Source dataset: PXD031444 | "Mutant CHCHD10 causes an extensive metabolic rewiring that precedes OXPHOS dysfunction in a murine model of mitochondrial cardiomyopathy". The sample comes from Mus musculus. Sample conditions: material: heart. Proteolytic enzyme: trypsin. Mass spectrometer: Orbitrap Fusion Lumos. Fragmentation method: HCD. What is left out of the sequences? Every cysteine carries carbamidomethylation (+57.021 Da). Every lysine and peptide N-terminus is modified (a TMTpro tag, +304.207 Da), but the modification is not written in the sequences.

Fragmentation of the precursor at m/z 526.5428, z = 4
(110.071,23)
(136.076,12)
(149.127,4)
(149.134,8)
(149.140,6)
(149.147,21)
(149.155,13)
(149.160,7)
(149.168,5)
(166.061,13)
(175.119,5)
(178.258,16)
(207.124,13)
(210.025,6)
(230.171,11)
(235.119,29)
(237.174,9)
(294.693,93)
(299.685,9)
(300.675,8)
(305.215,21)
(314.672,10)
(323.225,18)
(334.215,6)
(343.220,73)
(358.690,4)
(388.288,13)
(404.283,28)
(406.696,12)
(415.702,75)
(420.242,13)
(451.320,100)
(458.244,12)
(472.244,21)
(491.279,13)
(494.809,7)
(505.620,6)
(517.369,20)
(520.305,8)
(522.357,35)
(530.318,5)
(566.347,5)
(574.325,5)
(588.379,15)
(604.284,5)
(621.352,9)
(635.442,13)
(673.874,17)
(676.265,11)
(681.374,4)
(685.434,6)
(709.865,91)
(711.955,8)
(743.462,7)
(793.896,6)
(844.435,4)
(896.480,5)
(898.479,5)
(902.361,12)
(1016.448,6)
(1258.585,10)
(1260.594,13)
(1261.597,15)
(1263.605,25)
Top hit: VIPENGPAAQDPHK and a sodium ion in place of a proton (+21.982 Da), position not fixed by the fragments (40%); anything else (60%)
Neutral mass: 2102.142 Da
Matched peaks: 451.320 -> y1 | 294.693 -> y2++ | 343.220 -> y3++ | 404.283 -> b1 | 110.071 -> imm. H | 305.215 -> whole tag | 517.369 -> b2 | 588.379 -> y2 | 743.462 -> b4 | 793.896 -> y12++ | 685.434 -> y3